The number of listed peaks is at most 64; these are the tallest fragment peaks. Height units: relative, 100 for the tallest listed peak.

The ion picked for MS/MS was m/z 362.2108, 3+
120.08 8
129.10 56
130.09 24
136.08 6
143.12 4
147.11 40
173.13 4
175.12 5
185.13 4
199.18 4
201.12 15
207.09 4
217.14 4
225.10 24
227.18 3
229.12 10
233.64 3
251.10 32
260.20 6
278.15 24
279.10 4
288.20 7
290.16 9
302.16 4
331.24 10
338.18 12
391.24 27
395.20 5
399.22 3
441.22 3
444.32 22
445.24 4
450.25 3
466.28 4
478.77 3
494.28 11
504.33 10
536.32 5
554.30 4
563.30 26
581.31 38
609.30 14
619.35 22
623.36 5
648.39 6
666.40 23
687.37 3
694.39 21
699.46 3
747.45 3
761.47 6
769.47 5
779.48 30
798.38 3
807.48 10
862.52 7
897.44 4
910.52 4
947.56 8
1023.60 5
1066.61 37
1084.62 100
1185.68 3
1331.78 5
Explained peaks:
precursor+: 1084.62
y1-H2O+: 129.10
y1+: 147.11
b5+: 581.31
a7+: 779.48
y3+: 391.24
b5-H2O+: 563.30
b2+: 225.10
y2+: 278.15
y1-NH3+: 130.09
a6+: 666.40
y5+: 619.35
b6+: 694.39
b3+: 338.18
y4+: 504.33
b7+: 807.48
y8+: 947.56
b4+: 466.28
b2-H2O+: 207.09
y6+: 747.45
b4++: 233.64
Proposed peptides:
1) HSLKDILMK 0.99
Elemental formula: C48H85N13O13S | Error: -0.4 ppm | Bonds covered: 8 of 8 | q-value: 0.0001 | Source protein: PHD finger protein 3 (PHF3, Q92576) | Taxon: Homo sapiens | Precursor neutral mass: 1083.611 Da

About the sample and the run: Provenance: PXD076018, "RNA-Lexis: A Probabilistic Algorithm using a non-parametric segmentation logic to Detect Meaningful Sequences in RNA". The sample derives from Homo sapiens. Protease used: trypsin. Run on Orbitrap Exploris 480. Multiply charged fragments may be listed at their singly charged m/z, since the data were charge-deconvoluted.